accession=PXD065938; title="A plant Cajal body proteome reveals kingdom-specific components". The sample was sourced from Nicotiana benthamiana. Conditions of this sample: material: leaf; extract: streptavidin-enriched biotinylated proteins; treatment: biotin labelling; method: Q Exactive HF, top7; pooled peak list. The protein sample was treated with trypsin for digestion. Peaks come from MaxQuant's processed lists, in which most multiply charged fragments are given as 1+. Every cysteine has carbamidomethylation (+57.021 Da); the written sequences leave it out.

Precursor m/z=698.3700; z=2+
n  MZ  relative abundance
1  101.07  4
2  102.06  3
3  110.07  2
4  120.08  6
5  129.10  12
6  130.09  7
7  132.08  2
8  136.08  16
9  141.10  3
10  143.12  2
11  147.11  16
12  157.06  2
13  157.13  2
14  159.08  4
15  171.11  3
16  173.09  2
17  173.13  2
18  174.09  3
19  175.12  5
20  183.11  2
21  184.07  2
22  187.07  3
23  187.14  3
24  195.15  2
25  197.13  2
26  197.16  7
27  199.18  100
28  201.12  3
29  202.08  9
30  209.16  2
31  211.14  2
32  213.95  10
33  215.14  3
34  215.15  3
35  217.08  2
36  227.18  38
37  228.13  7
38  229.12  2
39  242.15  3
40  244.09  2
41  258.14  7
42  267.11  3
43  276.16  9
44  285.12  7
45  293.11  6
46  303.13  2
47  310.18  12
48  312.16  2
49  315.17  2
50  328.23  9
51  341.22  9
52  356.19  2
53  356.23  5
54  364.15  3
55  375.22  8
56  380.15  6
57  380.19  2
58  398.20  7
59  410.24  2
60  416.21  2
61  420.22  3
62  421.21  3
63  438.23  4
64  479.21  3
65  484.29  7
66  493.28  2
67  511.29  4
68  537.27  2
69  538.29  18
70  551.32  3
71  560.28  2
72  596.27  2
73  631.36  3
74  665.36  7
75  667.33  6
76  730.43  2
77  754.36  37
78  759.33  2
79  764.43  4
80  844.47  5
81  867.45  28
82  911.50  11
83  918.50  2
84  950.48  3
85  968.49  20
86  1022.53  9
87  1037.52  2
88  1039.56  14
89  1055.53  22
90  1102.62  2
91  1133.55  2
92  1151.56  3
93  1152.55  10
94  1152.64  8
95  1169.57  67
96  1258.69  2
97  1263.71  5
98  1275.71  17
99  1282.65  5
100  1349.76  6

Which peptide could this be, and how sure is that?
IINSTISEYVEK [confident, 99%]

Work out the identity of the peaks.
a(2) 199.18 | y(10) 1169.57 | b(2) 227.18 | y(6) 754.36 | y(7) 867.45 | y(9) 1055.53 | y(8) 968.49 | y(4) 538.29 | immonium Y 136.08 | y(1) 147.11 | y(1)-H2O 129.10 | y(10)-NH3 1152.55 | internal-NS 202.08 | y(2) 276.16 | b(3) 341.22 | y(3) 375.22 | y(1)-NH3 130.09 | internal-IN 228.13 | internal-NST-H2O 285.12 | y(2)-H2O 258.14 | y(5) 667.33 | internal-EY 293.11 | internal-SEY 380.15 | y(11) 1282.65 | b(5)-H2O 511.29 | y(10)-H2O 1151.56 | immonium E 102.06 | internal-IS 201.12 | internal-NS-CO 174.09 | y(8)-H2O 950.48 | internal-SEYV 479.21 | internal-TI 215.14 | internal-TI-CO 187.14 | y(9)-H2O 1037.52 | b(2)-H2O 209.16 | internal-INS 315.17 | internal-IS-CO 173.13 | internal-IS-H2O 183.11 | b(4)-H2O 410.24 | internal-NS-H2O 184.07 | internal-NST 303.13 | internal-SE 217.08 | internal-VE 229.12 | internal-INST 416.21 | internal-TI-H2O 197.13

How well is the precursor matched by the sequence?
Calculated m/z 698.3719 implies an error of -2.8 ppm.

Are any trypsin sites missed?
Missed cleavages: none.